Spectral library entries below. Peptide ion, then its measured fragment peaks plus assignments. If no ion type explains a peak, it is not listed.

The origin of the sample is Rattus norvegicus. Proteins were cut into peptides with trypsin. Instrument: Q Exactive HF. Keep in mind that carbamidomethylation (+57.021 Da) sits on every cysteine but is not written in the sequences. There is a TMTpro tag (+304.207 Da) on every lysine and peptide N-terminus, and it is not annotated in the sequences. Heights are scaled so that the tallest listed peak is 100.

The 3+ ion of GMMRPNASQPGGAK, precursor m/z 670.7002
305.21(5)[whole tag] 451.32(7)[y1] 493.28(3)[b2] 579.38(4)[y3] 624.32(2)[b3]
636.40(6)[y4] 733.45(29)[y5] 763.39(10)[b4-NH3] 780.42(4)[b4] 974.49(3)[b6-NH3]
1045.52(3)[b7-NH3] 1121.59(3)[a8] 1132.56(2)[b8-NH3] 1149.58(6)[b8] 1230.68(3)[y10]
1249.65(22)[a9] 1260.61(3)[b9-NH3] 1277.64(24)[b9] 1431.71(3)[b11] 1488.74(7)[b12]
1531.78(8)[a13] 1559.77(4)[b13] 2010.09(100)[prec]
Chance of being right: 99%

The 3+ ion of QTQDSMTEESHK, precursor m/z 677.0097
110.07(47)[imm H] 225.10(8)[internal SH] 231.10(10)[internal TE] 305.21(20)[whole tag] 433.27(40)[b1]
451.32(97)[y1] 516.31(9)[b2-H2O] 534.32(24)[b2] 570.37(5)[y2-H2O] 588.38(100)[y2]
644.37(8)[b3-H2O] 657.40(9)[y3-H2O] 662.38(30)[b3] 777.41(81)[b4] 786.44(19)[y4-H2O]
804.45(41)[y4] 836.44(8)[a5] 846.43(28)[b5-H2O] 864.44(98)[b5] 915.49(14)[y5-H2O]
933.50(29)[y5] 967.48(10)[a6] 977.47(14)[b6-H2O] 995.48(39)[b6] 1016.53(8)[y6-H2O]
1034.54(43)[y6] 1078.52(24)[b7-H2O] 1096.53(31)[b7] 1165.58(11)[y7] 1207.56(10)[b8-H2O]
1225.57(22)[b8] 1252.62(24)[y8] 1354.61(21)[b9] 1367.64(13)[y9] 1423.63(13)[b10-H2O]
1441.64(18)[b10] 1478.68(7)[y10-NH3] 1560.69(5)[b11-H2O] 1578.71(10)[b11] 1596.75(8)[y11]
2029.01(82)[prec]
Chance of being right: 99%

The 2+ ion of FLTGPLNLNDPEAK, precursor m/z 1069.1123
305.21(10)[whole tag] 424.29(7)[a1] 451.32(18)[y1] 452.28(26)[b1] 522.36(14)[y2]
537.37(3)[a2] 565.37(21)[b2] 638.42(2)[a3] 648.41(2)[b3-H2O] 651.40(3)[y3]
666.41(21)[b3] 667.34(2)[internal PLNLND] 705.43(2)[b4-H2O] 723.44(17)[b4] 730.44(3)[y4-H2O]
748.45(100)[y4] 863.48(11)[y5] 905.58(6)[a6] 933.57(10)[b6] 977.52(12)[y6]
1019.62(3)[a7] 1047.62(15)[b7] 1060.11(4)[prec-H2O(2+)] 1090.61(7)[y7] 1160.70(10)[b8]
1187.62(2)[y8-NH3] 1204.65(7)[y8] 1274.74(7)[b9] 1371.76(2)[b10-H2O] 1372.75(6)[b10-NH3]
1389.77(37)[b10] 1414.79(6)[y10] 1471.81(8)[y11] 1572.86(5)[y12] 1615.87(3)[b12]
1685.94(3)[y13] 1686.91(2)[b13]
Chance of being right: 99%